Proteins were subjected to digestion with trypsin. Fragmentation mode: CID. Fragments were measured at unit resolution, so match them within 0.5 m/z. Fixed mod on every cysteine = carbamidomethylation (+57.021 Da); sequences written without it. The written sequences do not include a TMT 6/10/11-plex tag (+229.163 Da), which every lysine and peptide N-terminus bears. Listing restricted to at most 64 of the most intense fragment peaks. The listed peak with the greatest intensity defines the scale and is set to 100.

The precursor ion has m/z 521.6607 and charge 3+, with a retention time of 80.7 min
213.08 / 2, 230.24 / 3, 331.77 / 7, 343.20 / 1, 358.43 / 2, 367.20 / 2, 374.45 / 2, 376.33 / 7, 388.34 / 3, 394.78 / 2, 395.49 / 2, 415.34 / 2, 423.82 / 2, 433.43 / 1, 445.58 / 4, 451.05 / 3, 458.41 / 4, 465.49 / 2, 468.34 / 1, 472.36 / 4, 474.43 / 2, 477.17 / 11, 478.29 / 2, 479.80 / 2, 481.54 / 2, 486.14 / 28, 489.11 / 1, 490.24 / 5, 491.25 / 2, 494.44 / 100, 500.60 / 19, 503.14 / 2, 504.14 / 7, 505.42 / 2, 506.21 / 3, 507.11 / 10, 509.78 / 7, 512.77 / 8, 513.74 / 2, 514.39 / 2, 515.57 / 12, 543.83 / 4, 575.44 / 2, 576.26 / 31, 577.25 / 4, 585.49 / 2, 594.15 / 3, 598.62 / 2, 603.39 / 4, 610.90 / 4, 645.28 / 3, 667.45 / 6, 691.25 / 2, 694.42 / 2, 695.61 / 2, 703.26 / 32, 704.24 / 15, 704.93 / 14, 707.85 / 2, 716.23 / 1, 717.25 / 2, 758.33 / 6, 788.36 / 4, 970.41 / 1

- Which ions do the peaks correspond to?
  376.33: y_1, 477.17: y_2, 576.26: y_3, 691.25: y_4, 788.36: y_5, 394.78: y_5^2, 610.90: y_8^2, 506.21: b_2, 331.77: b_3^2, 388.34: b_4^2, 494.44: b_6^2, 543.83: b_7^2, 645.28: b_3-NH3, 515.57: prec-H2O^3, 577.25: y_3 13C

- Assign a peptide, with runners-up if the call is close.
  LYRLPDVTK
Estimated confidence: confident, 99%

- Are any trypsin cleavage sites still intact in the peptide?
  1 found, after R3.

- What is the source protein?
  Glycylpeptide N-tetradecanoyltransferase 2 (Nmt2, O70311), residues 359 to 367.